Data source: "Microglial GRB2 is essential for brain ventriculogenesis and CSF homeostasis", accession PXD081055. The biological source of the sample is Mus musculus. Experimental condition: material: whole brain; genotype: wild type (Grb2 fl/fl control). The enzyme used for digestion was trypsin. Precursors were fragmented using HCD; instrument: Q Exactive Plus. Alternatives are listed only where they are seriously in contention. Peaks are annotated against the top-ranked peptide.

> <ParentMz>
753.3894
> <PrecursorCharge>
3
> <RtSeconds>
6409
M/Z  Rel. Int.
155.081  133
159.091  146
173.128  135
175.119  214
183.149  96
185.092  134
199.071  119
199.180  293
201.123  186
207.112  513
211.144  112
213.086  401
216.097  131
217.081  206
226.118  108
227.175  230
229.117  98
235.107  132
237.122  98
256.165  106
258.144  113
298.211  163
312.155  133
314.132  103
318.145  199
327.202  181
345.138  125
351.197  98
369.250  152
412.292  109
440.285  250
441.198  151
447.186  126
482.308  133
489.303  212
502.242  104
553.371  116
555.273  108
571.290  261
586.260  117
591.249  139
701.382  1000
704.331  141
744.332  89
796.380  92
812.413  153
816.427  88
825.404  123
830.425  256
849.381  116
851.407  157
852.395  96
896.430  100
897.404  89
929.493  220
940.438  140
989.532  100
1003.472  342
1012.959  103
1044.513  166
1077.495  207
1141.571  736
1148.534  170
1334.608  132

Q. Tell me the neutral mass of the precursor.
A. M = (m/z − 1.00728) × 3 = 2257.146 Da.

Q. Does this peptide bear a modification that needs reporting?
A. No, there is none to report.

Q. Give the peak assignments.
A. 489.303 -> y4, 701.382 -> y6, 351.197 -> y6^2+, 830.425 -> y7, 929.493 -> y8, 1044.513 -> y9, 1141.571 -> y10, 571.290 -> y10^2+, 227.175 -> b2, 298.211 -> b3, 369.250 -> b4, 440.285 -> b5, 553.371 -> b6, 989.532 -> b10, 258.144 -> y2-NH3, 812.413 -> y7-H2O, 199.180 -> a2, 412.292 -> a5, 256.165 -> int LAA, 312.155 -> int PDV, 314.132 -> int PDT, 327.202 -> int LAAA, 345.138 -> int SEQ, 441.198 -> int PDVE, 555.273 -> int PDTLQ

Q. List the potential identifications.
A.
1) LLAAALGYSEQPDVEPDTLQK	99%
Likely also present: SFGSAQEFAWAHDSSEYAIR, 3+, precursor 753.67. Ions: 175.119 -> y1, 235.107 -> b2, 825.404 -> y7, 940.438 -> y8, 1077.495 -> y9, 1148.534 -> y10, 1334.608 -> y11